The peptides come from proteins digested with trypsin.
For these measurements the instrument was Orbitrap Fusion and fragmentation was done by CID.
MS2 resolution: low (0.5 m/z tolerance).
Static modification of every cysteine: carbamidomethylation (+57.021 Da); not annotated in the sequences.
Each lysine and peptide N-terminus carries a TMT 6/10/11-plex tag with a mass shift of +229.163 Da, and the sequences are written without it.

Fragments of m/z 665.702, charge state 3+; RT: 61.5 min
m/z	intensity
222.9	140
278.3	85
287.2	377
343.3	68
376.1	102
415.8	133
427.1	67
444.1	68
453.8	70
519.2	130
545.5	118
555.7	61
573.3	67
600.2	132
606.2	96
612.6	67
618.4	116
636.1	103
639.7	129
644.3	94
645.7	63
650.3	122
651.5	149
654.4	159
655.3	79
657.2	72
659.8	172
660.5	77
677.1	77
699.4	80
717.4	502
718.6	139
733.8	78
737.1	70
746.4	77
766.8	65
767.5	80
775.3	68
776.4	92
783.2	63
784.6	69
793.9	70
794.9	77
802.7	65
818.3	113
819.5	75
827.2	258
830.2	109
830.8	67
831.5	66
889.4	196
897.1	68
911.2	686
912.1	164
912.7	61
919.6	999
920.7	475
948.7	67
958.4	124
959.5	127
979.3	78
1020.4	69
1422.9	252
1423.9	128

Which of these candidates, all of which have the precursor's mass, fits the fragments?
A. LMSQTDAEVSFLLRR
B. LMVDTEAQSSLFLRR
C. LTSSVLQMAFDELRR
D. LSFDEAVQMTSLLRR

C, LTSSVLQMAFDELRR. Ion matches (b and y): 6 for A, 8 for B, 16 for C and 7 for D.

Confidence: 0.99
Peak identities:
- 911.2: b14++
- 717.4: b5
- 287.2: y4++
- 827.2: y14++
- 1422.9: b11
- 889.4: y7-NH3
- 659.8: p-H2O+++
- 654.4: b10++
- 222.9: y3++ or b2++
- 415.8: b6++
- 519.2: y8++
- 639.7: y10++
- 1423.9: b11 M+1
- 958.4: b7
- 545.5: b8++
- 618.4: b4
- 776.4: y13++ or b12++
- 699.4: b5-H2O
- 767.5: b12-H2O++ or y13-H2O++
- 453.8: y7++
- 343.3: b1
- 573.3: y4